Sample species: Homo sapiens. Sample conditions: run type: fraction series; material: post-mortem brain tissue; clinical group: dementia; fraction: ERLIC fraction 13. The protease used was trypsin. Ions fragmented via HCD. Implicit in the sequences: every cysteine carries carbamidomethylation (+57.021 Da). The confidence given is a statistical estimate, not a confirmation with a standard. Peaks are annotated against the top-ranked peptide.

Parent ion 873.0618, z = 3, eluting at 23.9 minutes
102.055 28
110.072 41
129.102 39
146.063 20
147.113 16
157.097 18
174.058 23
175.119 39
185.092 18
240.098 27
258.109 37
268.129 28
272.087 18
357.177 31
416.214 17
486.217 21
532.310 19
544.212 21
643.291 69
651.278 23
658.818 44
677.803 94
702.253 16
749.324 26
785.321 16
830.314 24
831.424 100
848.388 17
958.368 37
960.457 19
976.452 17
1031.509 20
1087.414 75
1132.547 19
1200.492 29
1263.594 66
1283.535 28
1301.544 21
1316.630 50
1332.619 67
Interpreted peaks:
147.113 y1
532.310 y4
831.424 y7
416.214 y7++
960.457 y8
1031.509 y9
1132.547 y10
1316.630 y12
658.818 y12++
174.058 b1
702.253 b5
830.314 b6
958.368 b7
1087.414 b8
544.212 b8++
1200.492 b9
1301.544 b10
651.278 b10++
129.102 y1-H2O
1283.535 b10-H2O
785.321 b13-NH3++
146.063 a1
157.097 internal PS-CO
185.092 internal PS
240.098 internal QE-H2O
258.109 internal QE
357.177 internal PSTA
486.217 internal PSTAE
102.055 E immonium
110.072 H immonium
Peptide candidates:
#1 [+42.0106]-MEFHDQQELTPSTAEPSDQKEK (0.99)
Molecular formula: C110H169N29O43S
Calculated mass: 2616.1650 Da
Mass error: -0.5 ppm
Explained intensity: 67%
Bond coverage: 13 of 21
Protein: Microtubule-associated protein 2 (MAP2, P11137)
Stretches of unproven order: E2-D5, P11-S12, P16-D18, Q19-E21